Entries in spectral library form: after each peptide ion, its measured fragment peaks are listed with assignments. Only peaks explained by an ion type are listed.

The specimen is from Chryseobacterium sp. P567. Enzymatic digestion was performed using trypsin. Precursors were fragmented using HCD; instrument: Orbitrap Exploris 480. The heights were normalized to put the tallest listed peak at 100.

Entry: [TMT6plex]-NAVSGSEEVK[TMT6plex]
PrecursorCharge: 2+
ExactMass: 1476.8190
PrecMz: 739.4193
1) 230.170	100 (cleaved tag)
2) 344.215	32 (b1)
3) 376.275	55 (y1)
4) 387.254	10 (a2)
5) 415.251	36 (b2)
6) 475.347	23 (y2)
7) 486.328	9 (a3)
8) 514.319	34 (b3)
9) 601.352	13 (b4)
10) 604.390	13 (y3)
11) 730.412	27 (precursor-18^2)
12) 730.901	28 (precursor-17^2)
13) 874.443	16 (b7)
14) 877.487	18 (y6)
15) 964.512	44 (y7)
16) 1003.498	31 (b8)
17) 1063.585	19 (y8)
18) 1102.558	13 (b9)
19) 1134.620	20 (y9)
ID confidence: high

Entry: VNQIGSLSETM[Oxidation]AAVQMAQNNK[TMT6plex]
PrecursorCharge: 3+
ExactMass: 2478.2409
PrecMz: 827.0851
1) 214.118	30 (b2)
2) 228.134	16 (internal-VQ)
3) 230.170	100 (cleaved tag)
4) 243.109	19 (internal-NQ)
5) 320.127	11 (internal-TM[Oxidation]A)
6) 325.151	8 (b3-17)
7) 331.144	10 (internal-QMA)
8) 342.177	70 (b3)
9) 376.276	88 (y1)
10) 455.259	13 (b4)
11) 490.319	47 (y2)
12) 587.336	11 (y3-17)
13) 604.358	69 (y3)
14) 714.410	21 (y4-18)
15) 715.392	23 (y4-17)
16) 732.420	64 (y4)
17) 786.431	13 (y5-17)
18) 803.456	72 (y5)
19) 917.469	11 (y6-17)
20) 934.497	46 (y6)
21) 1045.530	18 (y7-17)
22) 1062.554	38 (y7)
23) 1161.627	18 (y8)
ID confidence: high

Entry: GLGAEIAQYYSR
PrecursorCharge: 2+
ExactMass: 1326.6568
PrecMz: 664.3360
1) 136.076	11 (immonium Y)
2) 143.118	66 (a2)
3) 171.113	30 (b2)
4) 175.119	15 (y1)
5) 200.103	10 (internal-AQ)
6) 201.087	7 (internal-AE)
7) 228.134	41 (b3)
8) 245.124	7 (y2-17)
9) 258.108	16 (internal-GAE)
10) 262.151	9 (y2)
11) 271.176	11 (a4)
12) 299.171	6 (b4)
13) 363.167	6 (internal-AQY)
14) 371.193	5 (internal-LGAE)
15) 400.218	7 (a5)
16) 408.188	6 (y3-17)
17) 410.203	6 (b5-18)
18) 425.214	12 (y3)
19) 428.214	6 (b5)
20) 588.278	23 (y4)
21) 699.310	6 (y5-17)
22) 716.336	33 (y5)
23) 770.347	5 (y6-17)
24) 787.372	100 (y6)
25) 900.456	58 (y7)
26) 1011.487	6 (y8-18)
27) 1029.499	47 (y8)
28) 1100.536	11 (y9)
29) 1157.558	45 (y10)
ID confidence: high